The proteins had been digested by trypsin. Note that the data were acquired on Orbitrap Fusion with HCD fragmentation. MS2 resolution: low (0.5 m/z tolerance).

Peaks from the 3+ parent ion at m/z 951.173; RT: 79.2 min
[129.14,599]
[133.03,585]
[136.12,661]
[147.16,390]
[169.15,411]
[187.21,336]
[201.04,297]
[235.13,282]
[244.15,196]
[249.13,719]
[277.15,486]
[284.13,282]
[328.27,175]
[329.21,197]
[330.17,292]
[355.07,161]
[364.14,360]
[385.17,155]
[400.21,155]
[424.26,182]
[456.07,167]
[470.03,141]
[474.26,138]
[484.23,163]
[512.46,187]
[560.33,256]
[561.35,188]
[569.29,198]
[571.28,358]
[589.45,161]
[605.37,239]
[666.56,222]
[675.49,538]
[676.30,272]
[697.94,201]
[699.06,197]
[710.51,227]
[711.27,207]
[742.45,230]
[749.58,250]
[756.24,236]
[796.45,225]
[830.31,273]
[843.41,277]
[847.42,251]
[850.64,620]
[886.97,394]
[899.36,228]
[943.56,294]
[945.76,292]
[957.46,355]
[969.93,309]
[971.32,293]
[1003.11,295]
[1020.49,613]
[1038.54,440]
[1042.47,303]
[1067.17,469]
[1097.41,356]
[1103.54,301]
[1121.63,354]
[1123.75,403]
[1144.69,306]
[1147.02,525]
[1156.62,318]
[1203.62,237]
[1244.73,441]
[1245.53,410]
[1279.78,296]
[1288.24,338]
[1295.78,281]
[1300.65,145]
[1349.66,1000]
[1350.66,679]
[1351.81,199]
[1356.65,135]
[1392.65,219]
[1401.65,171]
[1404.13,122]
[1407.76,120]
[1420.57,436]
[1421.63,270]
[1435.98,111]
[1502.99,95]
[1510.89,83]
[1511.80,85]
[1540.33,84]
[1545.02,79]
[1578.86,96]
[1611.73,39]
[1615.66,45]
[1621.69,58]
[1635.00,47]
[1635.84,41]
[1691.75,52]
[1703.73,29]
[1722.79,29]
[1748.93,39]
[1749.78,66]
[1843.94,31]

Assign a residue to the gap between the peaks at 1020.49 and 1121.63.
The step is 101.14; threonine (T) has residue mass 101.05 and matches it.

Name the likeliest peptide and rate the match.
YLSPVSAEGAQGGTIAPMTGTIEKVFVK [very strong]

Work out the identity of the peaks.
mz,ion
1349.66,y12
249.13,a2
1350.66,y12 isotope
136.12,Y immonium
1020.49,y9
129.14,y1-H2O
675.49,y12++
1147.02,y23++
277.15,b2
1244.73,y25++
1420.57,y13
147.16,y1
364.14,b3
957.46,b10-H2O
1121.63,y10
1288.24,y26++
1103.54,b11
1003.11,y20++
830.31,y25+++ or b8-NH3
1421.63,y13 isotope
560.33,b5
847.42,b8
424.26,b8++
474.26,y4-H2O
1691.75,y16
1635.00,y15
1635.84,y15 isotope
1748.93,y17